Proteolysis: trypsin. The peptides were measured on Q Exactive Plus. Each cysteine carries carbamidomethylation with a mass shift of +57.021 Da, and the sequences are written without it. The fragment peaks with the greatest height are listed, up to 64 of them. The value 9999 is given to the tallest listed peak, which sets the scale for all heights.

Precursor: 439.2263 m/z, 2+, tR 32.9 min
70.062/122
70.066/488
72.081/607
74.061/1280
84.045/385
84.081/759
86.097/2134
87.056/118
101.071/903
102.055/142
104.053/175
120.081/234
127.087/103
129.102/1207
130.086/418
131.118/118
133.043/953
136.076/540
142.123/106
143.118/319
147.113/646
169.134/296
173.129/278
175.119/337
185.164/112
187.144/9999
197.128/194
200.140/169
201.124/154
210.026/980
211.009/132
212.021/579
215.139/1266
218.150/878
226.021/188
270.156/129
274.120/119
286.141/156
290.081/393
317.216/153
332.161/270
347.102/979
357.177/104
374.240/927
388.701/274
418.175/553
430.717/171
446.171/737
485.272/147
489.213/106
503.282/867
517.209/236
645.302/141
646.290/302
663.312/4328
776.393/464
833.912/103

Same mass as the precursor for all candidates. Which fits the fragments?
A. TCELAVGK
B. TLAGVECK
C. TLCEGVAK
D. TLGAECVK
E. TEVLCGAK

Chosen: C (TLCEGVAK).

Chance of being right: 99%
Peak assignments:
mz,ion
72.081,imm. V
74.061,a_1
84.045,imm. E-H2O
84.081,imm. K-NH3
86.097,imm. L/I
102.055,imm. E
129.102,y_1-H2O
130.086,y_1-NH3
133.043,imm. C(cam)
147.113,y_1
187.144,a_2
197.128,b_2-H2O
200.140,y_2-H2O
201.124,y_2-NH3
215.139,b_2
218.150,y_2
274.120,int(LC)
286.141,int(EGV)
290.081,int(CE)
317.216,y_3
332.161,y_6++
347.102,int(CEG)
357.177,int(EGVA)
374.240,y_4
388.701,y_7++
430.717,precursor-NH3++
446.171,int(CEGV)
485.272,y_5-H2O
503.282,y_5
645.302,y_6-H2O
646.290,y_6-NH3
663.312,y_6
776.393,y_7